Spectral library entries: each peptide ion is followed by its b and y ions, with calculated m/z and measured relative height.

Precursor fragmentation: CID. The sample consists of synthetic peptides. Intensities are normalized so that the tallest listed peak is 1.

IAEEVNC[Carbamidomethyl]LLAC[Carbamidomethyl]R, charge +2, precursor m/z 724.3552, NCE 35
314.1711(0.06) = b3
335.1496(0.36) = y2
406.1867(1.00) = y3
443.2137(0.12) = b4
453.7178(0.01) = y7 2+
503.2520(0.02) = y8 2+
519.2708(0.51) = y4
542.2820(0.18) = b5
567.7734(0.02) = y9 2+
632.2947(0.54) = y10 2+
632.3549(0.54) = y5
656.3250(0.13) = b6
667.8132(0.06) = y11 2+
792.3855(0.32) = y6
816.3557(0.10) = b7
906.4284(0.98) = y7
929.4397(0.26) = b8
1005.4968(0.39) = y8
1042.5238(0.54) = b9
1113.5609(0.20) = b10
1134.5394(0.22) = y9
1263.5820(0.10) = y10
1273.5916(0.09) = b11
1334.6191(0.01) = y11

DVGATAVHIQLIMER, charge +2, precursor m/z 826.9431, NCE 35
272.1241(0.03) = b3
304.1616(0.02) = y2
343.1612(0.02) = b4
376.1903(0.01) = b8 2+
435.2020(0.11) = y3
444.2089(0.05) = b5
515.2460(0.15) = b6
520.2895(0.11) = y8 2+
548.2861(0.13) = y4
553.3036(0.03) = b11 2+
569.8237(0.07) = y9 2+
605.3423(0.09) = y10 2+
614.3144(0.11) = b7
655.8661(0.13) = y11 2+
661.3702(0.13) = y5
675.3659(0.02) = b13 2+
691.3846(0.13) = y12 2+
719.8954(0.13) = y13 2+
751.3734(0.20) = b8
769.4296(0.33) = y14 2+
789.4287(0.37) = y6
864.4574(0.15) = b9
902.5128(0.37) = y7
992.5160(0.07) = b10
1039.5717(1.00) = y8
1105.6000(0.09) = b11
1138.6401(0.31) = y9
1209.6772(0.18) = y10
1218.6841(0.12) = b12
1310.7250(0.10) = y11
1349.7246(0.03) = b13
1438.7834(0.03) = y13
1478.7672(0.06) = b14

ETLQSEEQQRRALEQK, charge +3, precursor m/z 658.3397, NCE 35
231.0975(0.02) = b2
259.1526(0.03) = y4 2+
275.1714(0.18) = y2
344.1816(0.03) = b3
450.7723(0.01) = y7 2+
472.2402(0.02) = b4
517.2980(0.02) = y4
559.2722(0.01) = b5
578.8309(0.13) = y9 2+
588.3351(0.01) = y5
643.3522(0.15) = y10 2+
688.3148(0.01) = b6
693.3420(0.01) = b11 2+
707.8735(0.09) = y11 2+
728.8606(0.01) = b12 2+
744.4363(0.01) = y6
751.3895(0.74) = y12 2+
785.4026(0.05) = b13 2+
815.4188(0.42) = y13 2+
817.3574(0.03) = b7
849.9239(1.00) = b14 2+
900.5374(0.03) = y7
913.9532(0.42) = b15 2+
945.4160(0.01) = b8
1073.4746(0.01) = b9
1229.5757(0.01) = b10

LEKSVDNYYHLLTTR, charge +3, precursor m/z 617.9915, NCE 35
175.1190(0.01) = y1
186.1181(0.01) = b3 2+
189.1108(0.01) = y3 2+
243.1339(0.07) = b2
276.1666(0.03) = y2
279.1683(0.01) = b5 2+
302.1949(0.02) = y5 2+
336.6818(0.01) = b6 2+
371.2289(0.15) = b3
377.2143(0.09) = y3
393.7032(0.02) = b7 2+
452.2560(0.06) = y7 2+
458.2609(0.05) = b4
475.2349(0.02) = b8 2+
490.2984(0.29) = y4
533.7877(0.05) = y8 2+
556.7666(0.03) = b9 2+
557.3293(0.04) = b5
590.8091(0.41) = y9 2+
603.3824(0.42) = y5
625.2960(0.06) = b10 2+
648.3226(0.18) = y10 2+
672.3563(0.17) = b6
681.8381(0.13) = b11 2+
697.8568(0.23) = y11 2+
738.3801(0.04) = b12 2+
740.4413(0.22) = y6
741.3728(1.00) = y12 2+
786.3992(0.03) = b7
788.9039(0.08) = b13 2+
805.4203(0.73) = y13 2+
839.4278(0.03) = b14 2+
869.9416(0.03) = y14 2+
903.5047(0.09) = y7
949.4625(0.05) = b8
1066.5680(0.02) = y8
1112.5259(0.04) = b9
1180.6110(0.01) = y9
1249.5848(0.01) = b10
1295.6378(0.01) = y10
1362.6688(0.01) = b11
1394.7063(0.01) = y11
1481.7383(0.01) = y12

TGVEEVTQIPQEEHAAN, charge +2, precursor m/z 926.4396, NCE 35
275.1350(0.01) = y3
387.1874(0.01) = b4
412.1939(0.01) = y4
448.1989(0.01) = y8 2+
516.2300(0.02) = b5
541.2365(0.01) = y5
615.2985(0.07) = b6
619.2940(0.01) = y11 2+
668.8282(0.01) = y12 2+
670.2791(0.02) = y6
716.3461(0.03) = b7
733.3495(0.01) = y13 2+
789.3757(0.01) = b14 2+
797.8708(0.01) = y14 2+
798.3376(0.02) = y7
824.8943(0.01) = b15 2+
844.4047(0.13) = b8
847.4050(0.01) = y15 2+
860.4128(0.18) = b16 2+
895.3904(1.00) = y8
957.4888(0.53) = b9
1008.4745(0.24) = y9
1054.5415(0.01) = b10
1136.5331(0.05) = y10
1182.6001(0.01) = b11
1237.5808(0.15) = y11
1311.6427(0.01) = b12
1336.6492(0.03) = y12
1440.6853(0.01) = b13
1465.6918(0.02) = y13
1577.7441(0.01) = b14
1594.7344(0.01) = y14
1648.7812(0.01) = b15

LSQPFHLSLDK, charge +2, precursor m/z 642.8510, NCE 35
201.1234(0.01) = b2
262.1397(0.02) = y2
288.1736(0.01) = y5 2+
329.1819(0.01) = b3
356.7030(0.01) = y6 2+
375.2238(0.02) = y3
412.2267(0.01) = b7 2+
426.2347(0.01) = b4
430.2372(0.01) = y7 2+
455.7427(0.01) = b8 2+
462.2558(0.09) = y4
478.7636(0.07) = y8 2+
512.2847(0.01) = b9 2+
542.7929(0.06) = y9 2+
569.7982(0.01) = b10 2+
573.3031(0.01) = b5
575.3399(0.06) = y5
586.3090(0.18) = y10 2+
710.3621(0.04) = b6
712.3988(0.08) = y6
823.4461(0.06) = b7
859.4672(0.04) = y7
910.4781(0.02) = b8
956.5200(1.00) = y8
1023.5622(0.03) = b9
1084.5786(0.02) = y9
1138.5891(0.09) = b10
1171.6106(0.01) = y10

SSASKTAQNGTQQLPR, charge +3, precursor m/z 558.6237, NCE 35
175.0713(0.21) = b2
175.1190(0.21) = y1
193.1315(0.01) = y3 2+
231.1214(0.02) = b5 2+
246.1084(0.07) = b3
257.1608(0.05) = y4 2+
272.1717(0.92) = y2
317.1638(0.03) = b7 2+
321.1901(0.10) = y5 2+
333.1405(0.16) = b4
371.7140(0.15) = y6 2+
381.1931(0.13) = b8 2+
385.2558(0.54) = y3
400.2247(0.14) = y7 2+
438.2145(0.14) = b9 2+
457.2462(0.61) = y8 2+
461.2354(0.18) = b5
466.7253(0.23) = b10 2+
513.3143(1.00) = y4
517.2491(0.66) = b11 2+
521.2755(0.22) = y9 2+
562.2831(0.02) = b6
581.2784(0.31) = b12 2+
607.3178(0.16) = y11 2+
633.3203(0.23) = b7
641.3729(0.82) = y5
645.3077(0.56) = b13 2+
671.3653(0.22) = y12 2+
701.8497(0.49) = b14 2+
714.8813(0.24) = y13 2+
742.4206(0.80) = y6
761.3788(0.42) = b8
793.9159(0.10) = y15 2+
799.4421(0.28) = y7
875.4218(0.12) = b9
913.4850(0.09) = y8
932.4432(0.10) = b10
1033.4908(0.03) = b11
1112.5807(0.01) = y10
1161.5494(0.03) = b12

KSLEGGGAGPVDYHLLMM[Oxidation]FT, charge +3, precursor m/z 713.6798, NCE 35
216.1343(0.01) = b2
258.1448(0.08) = b5 2+
267.1339(0.05) = y2
315.1663(0.01) = b7 2+
329.2183(0.02) = b3
379.1956(0.01) = b9 2+
414.1693(0.04) = y3
458.2609(0.02) = b4
477.2562(0.04) = b11 2+
515.2824(0.03) = b5
534.7697(0.03) = b12 2+
536.2537(0.02) = y8 2+
545.2098(0.09) = y4
572.3038(0.05) = b6
616.3013(0.04) = b13 2+
629.3253(0.03) = b7
643.3014(0.10) = y10 2+
658.2939(0.06) = y5
684.8307(0.14) = b14 2+
691.8278(0.23) = y11 2+
700.3624(0.05) = b8
720.3385(0.01) = y12 2+
741.3728(0.08) = b15 2+
755.8571(0.02) = y13 2+
757.3839(0.05) = b9
771.3779(0.01) = y6
784.3678(0.05) = y14 2+
797.9149(0.30) = b16 2+
812.8785(0.04) = y15 2+
841.3893(0.04) = y16 2+
854.4366(0.06) = b10
863.4351(0.37) = b17 2+
905.9106(0.03) = y17 2+
908.4368(0.05) = y7
936.9528(1.00) = b18 2+
953.5051(0.13) = b11
962.4526(0.03) = y18 2+
1005.9686(0.08) = y19 2+
1010.4870(0.35) = b19 2+
1068.5320(0.05) = b12
1071.5002(0.01) = y8
1186.5271(0.01) = y9
1231.5953(0.01) = b13
1594.8224(0.01) = b16

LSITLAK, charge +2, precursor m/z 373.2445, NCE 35
147.1128(0.02) = y1
201.1234(0.38) = b2
218.1499(0.02) = y2
273.1865(0.03) = y5 2+
314.2074(0.01) = b3
316.7025(0.01) = y6 2+
331.2340(0.03) = y3
415.2551(0.01) = b4
432.2816(0.21) = y4
528.3392(0.01) = b5
545.3657(1.00) = y5
599.3763(0.01) = b6
632.3978(0.42) = y6

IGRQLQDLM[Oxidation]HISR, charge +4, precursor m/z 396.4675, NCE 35
164.1106(0.01) = b3 2+
171.1128(0.01) = b2
171.4362(0.01) = y4 3+
175.1190(0.01) = y1
188.1212(0.01) = y3 2+
228.1399(0.01) = b4 2+
256.6506(0.01) = y4 2+
258.1427(0.01) = y6 3+
262.1510(0.05) = y2
284.6819(0.01) = b5 2+
296.4850(0.01) = y7 3+
327.2139(0.01) = b3
330.1683(0.02) = y5 2+
348.7112(0.02) = b6 2+
375.2350(0.03) = y3
386.7104(0.07) = y6 2+
403.5450(0.02) = b10 3+
406.2247(0.02) = b7 2+
419.5520(0.01) = y10 3+
441.2397(0.01) = b11 3+
444.2238(0.22) = y7 2+
455.2725(0.03) = b4
462.7667(0.01) = b8 2+
490.5929(1.00) = y12 3+
508.2531(0.03) = y8 2+
512.2939(0.02) = y4
536.2844(0.01) = b9 2+
564.7952(0.01) = y9 2+
568.3566(0.01) = b5
604.8138(0.03) = b10 2+
628.8244(0.01) = y10 2+
659.3293(0.01) = y5
661.3559(0.01) = b11 2+
696.4152(0.01) = b6
735.3857(0.01) = y12 2+
772.4134(0.01) = y6
811.4421(0.01) = b7
887.4404(0.01) = y7
924.5261(0.01) = b8
1015.4990(0.01) = y8
1071.5615(0.01) = b9

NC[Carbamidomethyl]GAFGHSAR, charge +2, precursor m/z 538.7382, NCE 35
175.1190(0.05) = y1
246.1561(0.05) = y2
264.1379(0.01) = y5 2+
275.0808(0.38) = b2
332.1023(0.23) = b3
333.1881(0.21) = y3
337.6721(0.01) = y6 2+
373.1906(0.02) = y7 2+
401.7014(0.12) = y8 2+
403.1394(0.25) = b4
416.1638(0.01) = b8 2+
451.6823(0.02) = b9 2+
470.2470(0.14) = y4
481.7167(0.31) = y9 2+
527.2685(0.49) = y5
550.2078(0.04) = b5
607.2293(0.02) = b6
674.3369(0.69) = y6
744.2882(0.12) = b7
745.3740(0.20) = y7
802.3954(1.00) = y8
831.3203(0.04) = b8
902.3574(0.06) = b9
962.4261(0.01) = y9